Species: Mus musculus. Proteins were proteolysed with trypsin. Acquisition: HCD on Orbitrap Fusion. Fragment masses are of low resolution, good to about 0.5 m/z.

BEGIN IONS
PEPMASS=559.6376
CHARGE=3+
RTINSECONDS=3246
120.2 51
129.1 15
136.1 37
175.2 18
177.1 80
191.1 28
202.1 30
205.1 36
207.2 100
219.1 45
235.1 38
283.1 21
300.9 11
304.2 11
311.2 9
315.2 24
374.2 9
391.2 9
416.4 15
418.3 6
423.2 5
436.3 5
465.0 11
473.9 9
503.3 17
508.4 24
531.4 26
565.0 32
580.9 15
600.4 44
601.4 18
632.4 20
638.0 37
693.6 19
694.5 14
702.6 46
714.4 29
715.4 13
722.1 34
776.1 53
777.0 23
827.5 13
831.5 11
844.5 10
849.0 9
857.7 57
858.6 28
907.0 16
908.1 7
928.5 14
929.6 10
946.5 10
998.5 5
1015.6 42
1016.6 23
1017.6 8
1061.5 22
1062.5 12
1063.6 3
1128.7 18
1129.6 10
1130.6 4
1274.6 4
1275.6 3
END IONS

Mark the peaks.
120.2,F immonium
175.2,y1
207.2,a2
235.1,b2
300.9,y5++
304.2,b3-H2O
374.2,y3
418.3,b4-H2O
436.3,b4
465.0,y8++
503.3,y4
508.4,y9++
565.0,y10++
600.4,y5
601.4,y5 13C
714.4,y6
715.4,y6 13C
722.1,y13++
827.5,y7
928.5,y8
929.6,y8 13C
998.5,y9-NH3
1015.6,y9
1016.6,y9 13C
1128.7,y10
1129.6,y10 13C

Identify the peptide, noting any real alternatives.
1) SFSNIISTLNPEAKR (very high)

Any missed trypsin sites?
Yes, 1: after K14.

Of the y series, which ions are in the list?
y1, y3, y4, y5, y6, y7, y8, y9, y10 and y13.

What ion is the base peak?
The annotation at m/z 207.2 is a2, which stands for the first 2 residues (SF), charge 1+, minus CO.

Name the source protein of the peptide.
Glutaminyl-peptide cyclotransferase (Qpct, Q9CYK2), residues 120 to 134.